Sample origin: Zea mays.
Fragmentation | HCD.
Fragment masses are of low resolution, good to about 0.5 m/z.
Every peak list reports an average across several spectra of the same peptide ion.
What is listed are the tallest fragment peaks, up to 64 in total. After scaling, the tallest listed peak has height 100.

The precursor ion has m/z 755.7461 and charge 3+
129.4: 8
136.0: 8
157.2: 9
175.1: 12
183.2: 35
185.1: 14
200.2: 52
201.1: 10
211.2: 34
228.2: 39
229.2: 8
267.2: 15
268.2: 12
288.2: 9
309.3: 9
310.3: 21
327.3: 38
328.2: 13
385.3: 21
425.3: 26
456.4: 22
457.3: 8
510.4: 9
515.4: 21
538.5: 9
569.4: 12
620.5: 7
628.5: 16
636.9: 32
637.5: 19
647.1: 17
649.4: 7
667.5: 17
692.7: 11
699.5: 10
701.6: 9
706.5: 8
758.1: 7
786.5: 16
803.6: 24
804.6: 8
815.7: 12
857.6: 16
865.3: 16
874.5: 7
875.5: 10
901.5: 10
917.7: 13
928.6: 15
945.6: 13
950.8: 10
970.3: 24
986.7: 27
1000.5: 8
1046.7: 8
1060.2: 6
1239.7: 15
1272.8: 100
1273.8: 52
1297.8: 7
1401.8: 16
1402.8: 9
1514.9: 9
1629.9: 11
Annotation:
| m/z | ion |
|---|---|
| 157.2 | y1-H2O+ |
| 175.1 | y1+ |
| 200.2 | a2+ |
| 211.2 | b2-NH3+ |
| 228.2 | b2+ |
| 288.2 | y2+ |
| 309.3 | b3-H2O+ |
| 310.3 | b3-NH3+ |
| 327.3 | b3+ |
| 385.3 | y3+ |
| 425.3 | y11+++ |
| 456.4 | y4+ |
| 457.3 | y4+ isotope |
| 569.4 | y5+ |
| 636.9 | y11++ |
| 647.1 | y17+++ |
| 692.7 | y12-H2O++ |
| 701.6 | y12++ |
| 706.5 | y6+ |
| 758.1 | y13++ |
| 786.5 | y7-NH3+ |
| 803.6 | y7+ |
| 804.6 | y7+ isotope |
| 815.7 | y14++ |
| 865.3 | y15++ |
| 917.7 | y8+ |
| 970.3 | y17++ |
| 1046.7 | y9+ |
| 1272.8 | y11+ |
| 1273.8 | y11+ isotope |
| 1401.8 | y12+ |
| 1402.8 | y12+ isotope |
| 1514.9 | y13+ |
| 1629.9 | y14+ |
First choice: NLVPLVDLEPEENPHLAPLR 99%
Modified residues: none
Chemical formula: C102H165N27O31
Explained intensity: 65%